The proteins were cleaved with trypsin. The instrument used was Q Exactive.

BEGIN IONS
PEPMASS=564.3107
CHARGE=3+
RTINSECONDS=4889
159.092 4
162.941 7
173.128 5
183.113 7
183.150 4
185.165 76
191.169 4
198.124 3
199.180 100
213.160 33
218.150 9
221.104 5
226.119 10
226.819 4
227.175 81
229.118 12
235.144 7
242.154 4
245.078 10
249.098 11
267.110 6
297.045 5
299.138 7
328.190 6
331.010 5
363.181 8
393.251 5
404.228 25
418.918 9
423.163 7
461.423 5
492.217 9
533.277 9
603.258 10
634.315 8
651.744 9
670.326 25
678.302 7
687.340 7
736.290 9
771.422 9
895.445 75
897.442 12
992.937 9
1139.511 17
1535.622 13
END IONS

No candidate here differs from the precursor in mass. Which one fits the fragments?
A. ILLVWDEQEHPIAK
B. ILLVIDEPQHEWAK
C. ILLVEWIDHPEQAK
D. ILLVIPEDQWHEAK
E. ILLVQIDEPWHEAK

B, that is, ILLVIDEPQHEWAK. b and y ions matched: 2 for A, 7 for B, 2 for C, 4 for D and 3 for E.

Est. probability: 0.99
Ions assigned: 159.092 imm(W) | 185.165 int(LV-CO) | 198.124 int(PQ-CO) | 199.180 a2 | 213.160 int(LV) | 218.150 y2 | 226.119 int(PQ) | 227.175 b2 | 229.118 int(ID) | 245.078 int(DE) | 249.098 int(HE-H2O) | 267.110 int(HE) | 404.228 y3 | 492.217 int(EPQH) | 533.277 y4 | 670.326 y5 | 678.302 int(PQHEW) | 895.445 y7 | 1139.511 y9